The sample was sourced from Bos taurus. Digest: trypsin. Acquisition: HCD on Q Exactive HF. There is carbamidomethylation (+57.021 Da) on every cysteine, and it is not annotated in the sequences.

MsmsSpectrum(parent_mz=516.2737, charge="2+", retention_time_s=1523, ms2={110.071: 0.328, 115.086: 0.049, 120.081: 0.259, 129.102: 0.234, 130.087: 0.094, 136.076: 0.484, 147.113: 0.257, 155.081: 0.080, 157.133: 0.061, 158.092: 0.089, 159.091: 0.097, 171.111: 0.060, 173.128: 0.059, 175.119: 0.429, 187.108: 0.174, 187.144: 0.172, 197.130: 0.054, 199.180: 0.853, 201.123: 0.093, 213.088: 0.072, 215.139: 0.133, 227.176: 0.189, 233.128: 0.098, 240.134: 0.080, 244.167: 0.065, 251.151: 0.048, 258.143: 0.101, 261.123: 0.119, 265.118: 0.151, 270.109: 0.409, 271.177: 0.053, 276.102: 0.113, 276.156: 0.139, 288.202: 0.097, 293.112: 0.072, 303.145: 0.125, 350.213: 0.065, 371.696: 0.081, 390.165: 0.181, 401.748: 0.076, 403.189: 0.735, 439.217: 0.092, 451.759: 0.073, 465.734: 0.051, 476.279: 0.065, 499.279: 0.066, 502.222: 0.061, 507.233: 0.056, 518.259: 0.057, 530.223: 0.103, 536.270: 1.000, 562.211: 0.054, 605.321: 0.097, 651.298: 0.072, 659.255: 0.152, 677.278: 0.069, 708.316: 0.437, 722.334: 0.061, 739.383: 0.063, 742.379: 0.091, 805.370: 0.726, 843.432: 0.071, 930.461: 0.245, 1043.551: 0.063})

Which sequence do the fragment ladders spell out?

With a charge of 2+, the precursor at m/z 516.2737 amounts to 1030.533 Da as a neutral molecule.

y series, read from the C-terminus, beginning at water plus a proton (19.018):
y1 147.113: +128.095 = K
y2 276.156: +129.043 = E
y3 439.217: +163.061 = Y
y4 536.270: +97.053 = P
y5 651.298: +115.028 = D
y6 708.316: +57.018 = G
y7 805.370: +97.054 = P
Difference between MH+ and the last y ion: 226.17 = a mass that would fit L/I + L/I

What the steps support is {226.17}PGDPYEK; they leave the rest open.

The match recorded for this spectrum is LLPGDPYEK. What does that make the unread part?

LL accounts for the 226.17 gap (calc. 226.168).
Peptide mass: 1030.534 Da (calculated).

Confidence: 99%
Fragment matches:
- y1-H2O, 129.102
- y1-NH3, 130.087
- imm Y, 136.076
- y1, 147.113
- internal PG, 155.081
- a2, 199.180
- internal DP, 213.088
- b2, 227.176
- internal PY-CO, 233.128
- y2-H2O, 258.143
- internal PY, 261.123
- internal YE-CO, 265.118
- internal PGD, 270.109
- y2, 276.156
- internal YE, 293.112
- internal PYE, 390.165
- y7++, 403.189
- y3, 439.217
- y4-H2O, 518.259
- internal PGDPY, 530.223
- y4, 536.270
- y5, 651.298
- y6, 708.316
- y7, 805.370